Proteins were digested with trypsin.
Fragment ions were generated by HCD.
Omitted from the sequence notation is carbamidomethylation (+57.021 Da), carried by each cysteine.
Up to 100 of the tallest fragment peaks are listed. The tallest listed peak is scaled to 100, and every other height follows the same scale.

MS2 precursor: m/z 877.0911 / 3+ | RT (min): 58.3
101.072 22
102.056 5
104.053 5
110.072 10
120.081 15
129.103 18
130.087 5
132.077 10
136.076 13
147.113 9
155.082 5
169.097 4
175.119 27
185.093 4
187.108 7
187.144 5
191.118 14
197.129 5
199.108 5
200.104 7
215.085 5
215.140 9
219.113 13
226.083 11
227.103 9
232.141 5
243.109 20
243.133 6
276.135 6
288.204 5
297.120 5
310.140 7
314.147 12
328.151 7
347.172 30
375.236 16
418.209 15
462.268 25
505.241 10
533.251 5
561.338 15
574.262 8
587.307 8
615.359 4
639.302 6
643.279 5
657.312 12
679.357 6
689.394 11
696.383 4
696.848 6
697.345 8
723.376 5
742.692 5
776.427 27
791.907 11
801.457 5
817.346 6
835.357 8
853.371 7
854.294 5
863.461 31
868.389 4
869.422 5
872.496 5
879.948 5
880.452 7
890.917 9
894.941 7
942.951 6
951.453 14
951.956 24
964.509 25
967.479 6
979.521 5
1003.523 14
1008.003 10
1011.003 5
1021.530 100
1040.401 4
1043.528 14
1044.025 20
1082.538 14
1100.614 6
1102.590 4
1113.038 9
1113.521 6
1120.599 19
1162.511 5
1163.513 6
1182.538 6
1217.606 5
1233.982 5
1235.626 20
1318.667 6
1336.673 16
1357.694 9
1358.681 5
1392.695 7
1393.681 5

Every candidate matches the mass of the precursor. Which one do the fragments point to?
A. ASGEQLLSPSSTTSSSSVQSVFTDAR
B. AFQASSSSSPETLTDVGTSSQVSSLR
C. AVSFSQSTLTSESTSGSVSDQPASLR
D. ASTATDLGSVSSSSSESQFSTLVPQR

B, namely AFQASSSSSPETLTDVGTSSQVSSLR.

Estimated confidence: 99%
Matched peaks:
- imm. Q, 101.07
- imm. E, 102.06
- imm. F, 120.08
- internal VS-H2O, 169.10
- y1+, 175.12
- internal SP, 185.09
- internal VS, 187.11
- internal TL-CO, 187.14
- a2+, 191.12
- internal TL-H2O, 197.13
- internal PE-CO, 199.11
- internal QA, 200.10
- internal TL, 215.14
- b2+, 219.11
- internal PE, 227.10
- internal FQ, 276.14
- y2+, 288.20
- internal PET-H2O, 310.14
- internal PET, 328.15
- b3+, 347.17
- y3+, 375.24
- b4+, 418.21
- y4+, 462.27
- b5+, 505.24
- y5+, 561.34
- b6-H2O+, 574.26
- internal PETLTD, 657.31
- y6+, 689.39
- y7+, 776.43
- b9-H2O+, 835.36
- b9+, 853.37
- y8+, 863.46
- y17-H2O++, 879.95
- y17-H2O++ M+1, 880.45
- y9+, 964.51
- y19-NH3++, 967.48
- y10-H2O+, 1003.52
- y10+, 1021.53
- y11-H2O+, 1102.59
- y11+, 1120.60
- b12-H2O+, 1162.51
- b12-H2O+ M+1, 1163.51
- y12-H2O+, 1217.61
- y12+, 1235.63
- y13-H2O+, 1318.67
- y13+, 1336.67